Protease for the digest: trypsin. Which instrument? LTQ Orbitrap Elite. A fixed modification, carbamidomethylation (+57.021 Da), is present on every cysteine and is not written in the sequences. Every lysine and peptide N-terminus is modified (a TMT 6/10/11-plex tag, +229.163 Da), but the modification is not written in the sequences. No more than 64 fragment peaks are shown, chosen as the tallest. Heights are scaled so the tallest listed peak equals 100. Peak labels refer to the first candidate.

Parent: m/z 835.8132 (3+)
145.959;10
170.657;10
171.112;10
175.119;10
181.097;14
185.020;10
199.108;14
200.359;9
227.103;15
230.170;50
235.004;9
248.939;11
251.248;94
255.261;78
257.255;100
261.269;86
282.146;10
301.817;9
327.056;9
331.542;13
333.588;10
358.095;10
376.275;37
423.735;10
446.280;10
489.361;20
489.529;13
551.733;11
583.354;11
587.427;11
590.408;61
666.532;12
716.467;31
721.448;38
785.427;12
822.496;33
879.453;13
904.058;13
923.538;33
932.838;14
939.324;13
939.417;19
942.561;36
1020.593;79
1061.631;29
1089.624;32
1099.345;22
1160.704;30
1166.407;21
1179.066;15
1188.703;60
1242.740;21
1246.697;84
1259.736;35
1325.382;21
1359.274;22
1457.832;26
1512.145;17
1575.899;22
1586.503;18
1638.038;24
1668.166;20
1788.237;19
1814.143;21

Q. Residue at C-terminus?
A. Lysine [K].

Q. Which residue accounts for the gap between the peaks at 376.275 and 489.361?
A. The two peaks differ by 113.086; this matches leucine or isoleucine (L/I), residue mass 113.084.

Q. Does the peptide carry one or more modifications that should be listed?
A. Modifications to report: none.

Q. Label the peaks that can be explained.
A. 376.275: y1; 489.361: y2; 590.408: y3; 721.448: y4; 822.496: y5; 923.538: y6; 1020.593: y7; 1246.697: y9; 587.427: b1; 716.467: b2; 942.561: b4; 1089.624: b5; 1188.703: b6; 1259.736: b7; 1160.704: a6; 230.170: intact tag

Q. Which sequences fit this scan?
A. KEPEFVAPEPTTMTIK (confidence 0.99)

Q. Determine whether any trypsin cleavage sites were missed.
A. 1 left uncut: after K1.